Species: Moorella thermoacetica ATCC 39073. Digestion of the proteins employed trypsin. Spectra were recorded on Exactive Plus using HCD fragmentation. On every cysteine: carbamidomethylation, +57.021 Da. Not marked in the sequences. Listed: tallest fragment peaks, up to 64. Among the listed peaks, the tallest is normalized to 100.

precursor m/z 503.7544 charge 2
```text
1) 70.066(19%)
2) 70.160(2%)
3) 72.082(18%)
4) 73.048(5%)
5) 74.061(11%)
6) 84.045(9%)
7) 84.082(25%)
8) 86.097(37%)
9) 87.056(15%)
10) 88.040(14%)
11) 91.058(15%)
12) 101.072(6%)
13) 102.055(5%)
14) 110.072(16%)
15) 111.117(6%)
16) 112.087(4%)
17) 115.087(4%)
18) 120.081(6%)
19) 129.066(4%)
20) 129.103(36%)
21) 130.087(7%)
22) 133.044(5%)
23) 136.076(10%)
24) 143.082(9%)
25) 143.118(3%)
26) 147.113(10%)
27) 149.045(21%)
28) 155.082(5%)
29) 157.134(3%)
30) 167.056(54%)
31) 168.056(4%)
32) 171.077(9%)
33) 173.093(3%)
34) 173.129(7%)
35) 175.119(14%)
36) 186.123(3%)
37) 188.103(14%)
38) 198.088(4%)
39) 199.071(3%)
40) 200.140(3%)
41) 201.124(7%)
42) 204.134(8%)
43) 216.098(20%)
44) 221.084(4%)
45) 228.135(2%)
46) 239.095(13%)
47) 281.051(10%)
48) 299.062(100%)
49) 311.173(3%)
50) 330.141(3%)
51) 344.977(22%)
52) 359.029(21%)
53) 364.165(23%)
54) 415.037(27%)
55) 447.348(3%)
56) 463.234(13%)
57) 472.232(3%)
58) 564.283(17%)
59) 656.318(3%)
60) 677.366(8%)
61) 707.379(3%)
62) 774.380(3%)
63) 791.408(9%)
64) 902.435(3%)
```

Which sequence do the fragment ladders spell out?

Precursor: m/z 503.7544; charge: 2+; neutral mass: 1005.494 Da.

y ladder, read from the C-terminal end, beginning with water plus a proton (19.018):
y1 147.113: +128.095 = K
y2 204.134: +57.021 = G
y3 364.165: +160.031 = C(+57.02)
y4 463.234: +99.069 = V
y5 564.283: +101.049 = T
y6 677.366: +113.083 = L/I
y7 791.408: +114.042 = N
Mass difference, last y ion to MH+: 215.09 = a mass that would fit N + T, or Q + S

b fragments, read from the N-terminus, starting with one proton (1.007):
b2 216.098: +215.091 = a mass that would fit N + T, or Q + S
b3 330.141: +114.043 = N

What the steps support is <215.091>NLTVCGK; they leave the rest open. Leu and Ile weigh the same, so both are written L.

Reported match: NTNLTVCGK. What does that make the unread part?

The gap of 215.091 is NT, calculated 215.091.
Calculated mass 1005.491 Da; observed 1005.494 Da.

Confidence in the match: high
Fragment assignments: 86.097 Imm-L/I; 129.103 y1-H2O; 84.082 Imm-K-NH3; 364.165 y3; 216.098 b2; 72.082 Imm-V; 564.283 y5; 87.056 a1; 188.103 a2; 463.234 y4; 74.061 Imm-T; 147.113 y1; 791.408 y7; 204.134 y2; 677.366 y6; 130.087 y1-NH3; 133.044 Imm-C(cam); 198.088 b2-H2O; 330.141 b3; 199.071 b2-NH3; 186.123 y2-H2O; 774.380 y7-NH3